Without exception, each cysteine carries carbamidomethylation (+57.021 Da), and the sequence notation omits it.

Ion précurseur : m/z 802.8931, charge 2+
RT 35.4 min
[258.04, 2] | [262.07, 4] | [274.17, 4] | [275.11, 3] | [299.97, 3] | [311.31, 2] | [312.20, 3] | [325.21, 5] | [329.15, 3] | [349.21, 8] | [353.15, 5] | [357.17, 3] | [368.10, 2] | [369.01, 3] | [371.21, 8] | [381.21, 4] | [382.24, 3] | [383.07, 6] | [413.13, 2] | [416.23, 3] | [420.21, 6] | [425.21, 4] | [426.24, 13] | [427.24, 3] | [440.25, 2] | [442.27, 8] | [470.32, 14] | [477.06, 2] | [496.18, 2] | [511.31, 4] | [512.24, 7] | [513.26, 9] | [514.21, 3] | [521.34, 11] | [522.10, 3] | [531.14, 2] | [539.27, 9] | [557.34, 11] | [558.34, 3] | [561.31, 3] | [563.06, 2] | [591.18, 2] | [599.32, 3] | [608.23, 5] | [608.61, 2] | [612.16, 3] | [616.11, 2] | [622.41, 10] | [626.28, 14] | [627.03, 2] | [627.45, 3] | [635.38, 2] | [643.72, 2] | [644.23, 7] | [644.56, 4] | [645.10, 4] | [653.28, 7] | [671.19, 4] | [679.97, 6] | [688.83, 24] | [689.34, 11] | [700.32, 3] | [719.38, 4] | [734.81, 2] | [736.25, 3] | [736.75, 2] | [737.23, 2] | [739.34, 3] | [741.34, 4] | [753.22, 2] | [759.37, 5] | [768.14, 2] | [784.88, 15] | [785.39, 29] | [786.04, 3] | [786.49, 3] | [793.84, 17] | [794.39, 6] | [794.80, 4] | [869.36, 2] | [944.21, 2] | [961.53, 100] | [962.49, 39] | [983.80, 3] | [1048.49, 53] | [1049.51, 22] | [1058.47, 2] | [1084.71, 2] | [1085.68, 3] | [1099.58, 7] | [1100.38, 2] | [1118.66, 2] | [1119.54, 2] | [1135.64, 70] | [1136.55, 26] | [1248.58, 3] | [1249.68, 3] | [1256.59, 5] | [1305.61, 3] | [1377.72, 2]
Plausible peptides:
1. VEAGLSSPQNTTASSR	99%
Precursor error: -5.3 ppm
Bond coverage: 11 of 15
Order not fixed by the main ion series: V1-E2, Q9-N10, S14-R16
Fragment assignments: 329.15: a4, 349.21: y3, 357.17: b4, 420.21: y4, 442.27: a5, 470.32: b5, 521.34: y5, 539.27: b6-H2O, 557.34: b6, 558.34: b6 isotope, 622.41: y6, 626.28: b7-H2O, 688.83: y14++, 719.38: y7-NH3, 741.34: b8, 793.84: p-H2O++, 961.53: y9, 962.49: y9 isotope, 1048.49: y10, 1049.51: y10 isotope, 1084.71: b11, 1118.66: y11-NH3, 1119.54: y11-NH3 isotope, 1135.64: y11, 1136.55: y11 isotope, 1248.58: y12, 1249.68: y12 isotope, 1256.59: b13, 1305.61: y13

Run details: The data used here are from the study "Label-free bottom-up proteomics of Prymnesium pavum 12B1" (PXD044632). The sample derives from Prymnesium parvum. The sample: strain: 12B1; material: lyophilized cell pellet; extract: tryptic peptides (urea/SDS lysate). Cleaved with trypsin. Mass spectrometer Orbitrap Fusion, fragmentation CID. Fragment tolerance: 0.5 m/z.